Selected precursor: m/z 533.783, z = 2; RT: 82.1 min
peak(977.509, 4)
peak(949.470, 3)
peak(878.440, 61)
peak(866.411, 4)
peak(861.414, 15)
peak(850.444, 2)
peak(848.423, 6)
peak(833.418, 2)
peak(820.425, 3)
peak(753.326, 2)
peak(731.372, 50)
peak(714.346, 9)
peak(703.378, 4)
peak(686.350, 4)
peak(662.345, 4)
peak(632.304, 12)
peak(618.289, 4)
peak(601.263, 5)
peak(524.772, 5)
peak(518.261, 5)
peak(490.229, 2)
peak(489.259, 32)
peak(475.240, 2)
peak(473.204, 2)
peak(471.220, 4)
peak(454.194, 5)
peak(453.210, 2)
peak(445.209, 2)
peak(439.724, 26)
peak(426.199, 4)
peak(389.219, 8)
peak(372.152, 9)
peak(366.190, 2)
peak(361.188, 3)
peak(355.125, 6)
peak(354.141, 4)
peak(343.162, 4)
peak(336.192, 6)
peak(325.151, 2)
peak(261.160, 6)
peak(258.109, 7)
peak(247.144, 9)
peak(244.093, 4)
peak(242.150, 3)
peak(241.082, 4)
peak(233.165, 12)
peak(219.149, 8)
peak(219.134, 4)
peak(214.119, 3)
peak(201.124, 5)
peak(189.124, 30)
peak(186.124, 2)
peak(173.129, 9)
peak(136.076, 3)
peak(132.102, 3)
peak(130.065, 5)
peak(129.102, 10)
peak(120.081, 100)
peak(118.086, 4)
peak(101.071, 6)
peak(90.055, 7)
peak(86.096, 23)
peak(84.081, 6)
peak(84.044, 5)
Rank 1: FIQENVFVA (firm, 99%)
Molecular formula: C51H75N11O14
Monoisotopic mass: 1065.5495 Da
Matched intensity: 72%
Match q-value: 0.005
Order taken from the database: F1-I2
Ions assigned: 84.044 is immonium E-H2O; 86.096 is immonium L/I; 90.055 is y1; 101.071 is immonium Q; 120.081 is immonium F; 186.124 is internal-NV-CO; 189.124 is y2; 214.119 is internal-NV; 219.149 is internal-VF-CO; 233.165 is a2; 242.150 is internal-IQ; 244.093 is internal-EN; 247.144 is internal-VF; 258.109 is internal-QE; 261.160 is b2; 325.151 is internal-ENV-H2O; 336.192 is y3; 343.162 is internal-ENV; 354.141 is internal-QEN-H2O; 361.188 is internal-NVF; 372.152 is internal-QEN; 389.219 is b3; 471.220 is internal-QENV; 490.229 is internal-ENVF; 518.261 is b4; 524.772 is precursor-H2O(2+); 632.304 is b5; 703.378 is a6; 714.346 is b6-NH3; 731.372 is b6; 850.444 is a7; 861.414 is b7-NH3; 878.440 is b7; 977.509 is b8

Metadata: The sample was taken from Homo sapiens. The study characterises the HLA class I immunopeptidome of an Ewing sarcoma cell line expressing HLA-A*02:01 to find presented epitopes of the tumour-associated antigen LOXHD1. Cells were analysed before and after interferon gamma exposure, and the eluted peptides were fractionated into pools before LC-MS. The sample: run type: fraction series; strain: SK-N-MC expressing HLA-A*02:01; material: cells; health: Ewing sarcoma; treatment: interferon gamma; dose: 100 IU/mL; time: 24 h; extract: HLA class I peptides (bb7.2 immunoprecipitation); fraction: 3. The peptides went into the measurement without being digested by a protease. Tandem mass spectra were obtained on Orbitrap Fusion by means of HCD fragmentation.